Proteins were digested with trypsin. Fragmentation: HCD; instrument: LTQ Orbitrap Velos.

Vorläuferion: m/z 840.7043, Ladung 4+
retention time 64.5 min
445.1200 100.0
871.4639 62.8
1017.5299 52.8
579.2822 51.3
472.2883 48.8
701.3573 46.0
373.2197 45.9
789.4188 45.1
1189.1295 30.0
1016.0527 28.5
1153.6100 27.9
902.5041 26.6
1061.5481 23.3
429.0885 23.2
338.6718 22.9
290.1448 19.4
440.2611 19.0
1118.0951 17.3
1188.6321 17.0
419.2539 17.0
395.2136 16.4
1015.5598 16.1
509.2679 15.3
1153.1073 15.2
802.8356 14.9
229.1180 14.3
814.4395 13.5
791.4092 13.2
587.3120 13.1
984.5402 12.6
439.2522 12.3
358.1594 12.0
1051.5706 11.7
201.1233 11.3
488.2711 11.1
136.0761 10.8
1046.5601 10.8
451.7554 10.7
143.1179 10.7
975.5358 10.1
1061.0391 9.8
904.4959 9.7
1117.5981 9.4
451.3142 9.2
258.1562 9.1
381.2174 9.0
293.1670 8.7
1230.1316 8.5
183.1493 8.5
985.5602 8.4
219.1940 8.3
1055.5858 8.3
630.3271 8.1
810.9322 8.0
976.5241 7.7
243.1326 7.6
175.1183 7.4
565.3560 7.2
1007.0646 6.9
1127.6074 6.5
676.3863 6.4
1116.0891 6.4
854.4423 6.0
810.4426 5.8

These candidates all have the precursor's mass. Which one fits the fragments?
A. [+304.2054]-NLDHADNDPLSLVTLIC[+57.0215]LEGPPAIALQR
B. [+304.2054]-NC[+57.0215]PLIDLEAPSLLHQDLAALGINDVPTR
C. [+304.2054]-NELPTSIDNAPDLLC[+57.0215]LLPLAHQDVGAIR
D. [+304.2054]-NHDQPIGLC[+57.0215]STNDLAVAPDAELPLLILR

B: [+304.2054]-NC[+57.0215]PLIDLEAPSLLHQDLAALGINDVPTR.

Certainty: 0.99
Fragment ions: y1 = 175.12, int. SL = 201.12, int. ID = 229.12, int. LE = 243.13, y2-H2O = 258.16, int. DLE = 358.16, y3 = 373.22, b1 = 419.25, int. PLID = 439.25, y4 = 472.29, b2 = 579.28, y5 = 587.31, y6 = 701.36, b4 = 789.42, y15²⁺ = 810.44, y15²⁺ 13C = 810.93, y7 = 814.44, y8-NH3 = 854.44, y8 = 871.46, b5 = 902.50, y9 = 984.54, y9 13C = 985.56, y19²⁺ = 1015.56, y19²⁺ 13C = 1016.05, b6 = 1017.53, y10 = 1055.59, b16²⁺ = 1061.04, b16²⁺ 13C = 1061.55, b17²⁺ = 1117.60, b17²⁺ 13C = 1118.10, b18²⁺ = 1153.11, b18²⁺ 13C = 1153.61, b19²⁺ = 1188.63, b19²⁺ 13C = 1189.13